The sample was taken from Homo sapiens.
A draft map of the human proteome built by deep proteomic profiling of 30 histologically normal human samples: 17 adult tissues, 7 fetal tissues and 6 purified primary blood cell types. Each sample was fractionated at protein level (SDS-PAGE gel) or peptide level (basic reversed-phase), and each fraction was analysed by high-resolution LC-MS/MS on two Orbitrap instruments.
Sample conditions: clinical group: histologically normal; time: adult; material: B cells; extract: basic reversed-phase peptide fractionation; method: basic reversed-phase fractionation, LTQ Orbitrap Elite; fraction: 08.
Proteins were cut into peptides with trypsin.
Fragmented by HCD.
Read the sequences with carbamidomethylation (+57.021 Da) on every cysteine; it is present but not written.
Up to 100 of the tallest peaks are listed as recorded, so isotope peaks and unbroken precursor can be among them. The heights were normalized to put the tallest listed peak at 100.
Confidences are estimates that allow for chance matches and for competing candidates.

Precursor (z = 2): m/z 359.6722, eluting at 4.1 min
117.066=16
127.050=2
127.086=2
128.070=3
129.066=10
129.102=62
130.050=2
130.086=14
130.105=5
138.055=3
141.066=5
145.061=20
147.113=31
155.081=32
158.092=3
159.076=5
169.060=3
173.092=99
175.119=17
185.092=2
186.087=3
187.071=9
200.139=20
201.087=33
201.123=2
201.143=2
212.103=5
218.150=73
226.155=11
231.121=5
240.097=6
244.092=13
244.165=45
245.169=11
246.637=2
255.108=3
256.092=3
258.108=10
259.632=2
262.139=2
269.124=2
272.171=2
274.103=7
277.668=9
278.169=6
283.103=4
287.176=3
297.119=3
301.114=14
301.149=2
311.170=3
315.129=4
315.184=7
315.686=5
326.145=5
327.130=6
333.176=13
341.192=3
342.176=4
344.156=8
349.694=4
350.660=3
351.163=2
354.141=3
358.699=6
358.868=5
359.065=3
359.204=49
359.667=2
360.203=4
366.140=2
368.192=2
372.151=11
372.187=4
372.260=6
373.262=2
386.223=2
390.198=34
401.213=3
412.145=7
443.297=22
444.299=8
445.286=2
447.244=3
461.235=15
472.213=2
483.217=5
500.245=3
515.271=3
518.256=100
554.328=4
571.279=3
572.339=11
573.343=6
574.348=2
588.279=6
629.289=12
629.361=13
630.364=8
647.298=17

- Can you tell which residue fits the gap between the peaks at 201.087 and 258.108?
  They sit 57.021 apart, and that matches glycine (G) (residue mass 57.021).

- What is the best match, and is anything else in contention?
  AEGAGDAK
Conf.: near certain, 99%

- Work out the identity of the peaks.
  147.11 → y1
218.15 → y2
333.18 → y3
390.20 → y4
461.24 → y5
231.12 → y5++
518.26 → y6
259.63 → y6++
647.30 → y7
201.09 → b2
258.11 → b3
129.10 → y1-H2O
130.09 → y1-NH3
200.14 → y2-H2O
201.12 → y2-NH3
372.19 → y4-H2O
500.25 → y6-H2O
629.29 → y7-H2O
240.10 → b3-H2O
173.09 → a2
129.07 → internal GA
159.08 → internal EG-CO
169.06 → internal EG-H2O
186.09 → internal GAG
187.07 → internal EG
244.09 → internal AGD
301.11 → internal GAGD
315.13 → internal EGAG
130.11 → y1-H2O iso1
201.14 → y2-H2O iso1

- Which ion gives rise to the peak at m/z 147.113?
  The peak at m/z 147.113 is assigned to y1, which represents the last residue (K), charge 1+.

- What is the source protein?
  Non-histone chromosomal protein HMG-17 (HMGN2, P05204), residues 83 to 90.

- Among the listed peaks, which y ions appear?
  y1, y2, y3, y4, y5, y6 and y7.